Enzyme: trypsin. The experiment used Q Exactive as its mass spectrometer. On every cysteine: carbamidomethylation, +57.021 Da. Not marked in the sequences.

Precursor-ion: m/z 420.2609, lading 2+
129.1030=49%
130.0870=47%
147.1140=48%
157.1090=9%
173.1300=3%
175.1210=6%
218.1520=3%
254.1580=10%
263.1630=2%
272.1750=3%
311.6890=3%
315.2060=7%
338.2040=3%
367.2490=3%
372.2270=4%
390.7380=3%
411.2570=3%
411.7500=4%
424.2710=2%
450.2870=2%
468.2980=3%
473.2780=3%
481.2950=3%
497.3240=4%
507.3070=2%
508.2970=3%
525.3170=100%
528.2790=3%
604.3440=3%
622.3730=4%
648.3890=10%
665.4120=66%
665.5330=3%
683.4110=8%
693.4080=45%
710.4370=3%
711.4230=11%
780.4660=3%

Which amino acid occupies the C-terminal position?
Lysine, i.e. K.

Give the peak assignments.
{"y1": 147.1140, "y2": 218.1520, "y3": 315.2060, "y4": 372.2270, "y5": 473.2780, "y7": 683.4110, "b3": 367.2490, "b4": 468.2980, "b5": 525.3170, "b5^2+": 263.1630, "b6": 622.3730, "b6^2+": 311.6890, "b7": 693.4080, "y1-H2O": 129.1030, "y1-NH3": 130.0870, "y7-H2O": 665.4120, "b4-H2O": 450.2870, "b5-H2O": 507.3070, "b5-NH3": 508.2970, "b5-H2O^2+": 254.1580, "b7-H2O^2+": 338.2040, "a5": 497.3240, "precursor-H2O^2+": 411.2570, "precursor-NH3^2+": 411.7500}

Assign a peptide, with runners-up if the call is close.
RPLTGPAK (99%)